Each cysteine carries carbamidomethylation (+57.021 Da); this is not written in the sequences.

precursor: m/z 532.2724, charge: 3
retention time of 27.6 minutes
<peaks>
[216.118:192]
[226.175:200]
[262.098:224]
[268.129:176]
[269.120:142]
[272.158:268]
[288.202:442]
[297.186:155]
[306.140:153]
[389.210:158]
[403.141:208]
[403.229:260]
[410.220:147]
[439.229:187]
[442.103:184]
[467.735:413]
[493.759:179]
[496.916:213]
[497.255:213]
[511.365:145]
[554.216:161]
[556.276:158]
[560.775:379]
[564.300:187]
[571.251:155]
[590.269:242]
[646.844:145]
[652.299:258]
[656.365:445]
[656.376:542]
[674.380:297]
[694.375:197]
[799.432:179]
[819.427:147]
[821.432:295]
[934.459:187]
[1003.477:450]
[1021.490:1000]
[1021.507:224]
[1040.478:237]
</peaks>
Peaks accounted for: {"288.20": "y2", "403.23": "y3", "674.38": "y6", "656.38": "y6-H2O", "819.43": "y7-H2O", "410.22": "y7-H2O^2", "934.46": "y8-H2O", "467.74": "y8-H2O^2", "1021.49": "y9-H2O", "560.78": "y10-H2O^2", "269.12": "b3-H2O", "439.23": "b5-H2O"}
Likeliest peptide: ANTVAVSDYATVDLR
Confidence: toss-up
Other possibilities: -
Neutral mass: 1593.795 Da

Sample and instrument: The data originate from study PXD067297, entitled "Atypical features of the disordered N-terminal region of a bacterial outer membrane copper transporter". Derived from Caulobacter vibrioides NA1000. Recorded for this sample: strain: NA1000; medium: PYE. The protease used was trypsin. MS used: timsTOF Pro.